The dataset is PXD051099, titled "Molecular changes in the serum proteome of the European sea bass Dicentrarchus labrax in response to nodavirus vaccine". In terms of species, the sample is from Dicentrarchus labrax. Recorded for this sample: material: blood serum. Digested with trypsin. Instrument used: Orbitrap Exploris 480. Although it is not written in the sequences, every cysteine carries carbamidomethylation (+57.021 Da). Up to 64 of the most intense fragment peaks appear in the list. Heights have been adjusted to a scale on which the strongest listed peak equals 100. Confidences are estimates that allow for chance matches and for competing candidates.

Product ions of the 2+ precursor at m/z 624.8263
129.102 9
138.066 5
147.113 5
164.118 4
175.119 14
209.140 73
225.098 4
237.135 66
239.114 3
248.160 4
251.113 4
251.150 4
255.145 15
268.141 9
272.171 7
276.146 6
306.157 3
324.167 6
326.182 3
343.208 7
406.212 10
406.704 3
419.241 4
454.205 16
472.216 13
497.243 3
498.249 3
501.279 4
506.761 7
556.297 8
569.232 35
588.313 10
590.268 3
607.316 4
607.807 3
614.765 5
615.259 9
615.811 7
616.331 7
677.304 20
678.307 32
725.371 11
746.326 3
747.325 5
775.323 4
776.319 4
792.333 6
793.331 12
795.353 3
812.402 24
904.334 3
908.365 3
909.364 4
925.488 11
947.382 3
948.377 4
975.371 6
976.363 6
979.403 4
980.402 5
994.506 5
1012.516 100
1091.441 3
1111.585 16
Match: HVSISHSGTPAR
Confidence: firm
Also possible: none found
Mods: none
Formula: C52H85N19O17
Monoisotopic mass: 1247.6371 Da
Precursor error: +0.8 ppm
Cleavages seen: 9 of 11
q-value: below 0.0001
Precursor neutral mass: 1247.638 Da
Order not shown by the fragments: G8-T9, P10-A11
Peak annotations:
129.102 9 ?
138.066 5 ?
147.113 5 ?
164.118 4 ?
175.119 14 y1
209.140 73 a2
225.098 4 SH internal
237.135 66 b2
239.114 3 ?
248.160 4 ?
251.113 4 ?
251.150 4 ?
255.145 15 ?
268.141 9 ?
272.171 7 ?
276.146 6 ?
306.157 3 b3-H2O
324.167 6 b3
326.182 3 y3-NH3
343.208 7 y3
406.212 10 ?
406.704 3 y8 2+
419.241 4 b4-H2O
454.205 16 ?
472.216 13 ?
497.243 3 ?
498.249 3 y10-NH3 2+
501.279 4 y5
506.761 7 y10 2+
556.297 8 y11 2+
569.232 35 ?
588.313 10 y6
590.268 3 ?
607.316 4 ?
607.807 3 ?
614.765 5 ?
615.259 9 ?
615.811 7 ?
616.331 7 ?
677.304 20 ?
678.307 32 ?
725.371 11 y7
746.326 3 ?
747.325 5 ?
775.323 4 ?
776.319 4 ?
792.333 6 ?
793.331 12 ?
795.353 3 ?
812.402 24 y8
904.334 3 ?
908.365 3 ?
909.364 4 ?
925.488 11 y9
947.382 3 ?
948.377 4 ?
975.371 6 ?
976.363 6 ?
979.403 4 ?
980.402 5 ?
994.506 5 y10-H2O
1012.516 100 y10
1091.441 3 ?
1111.585 16 y11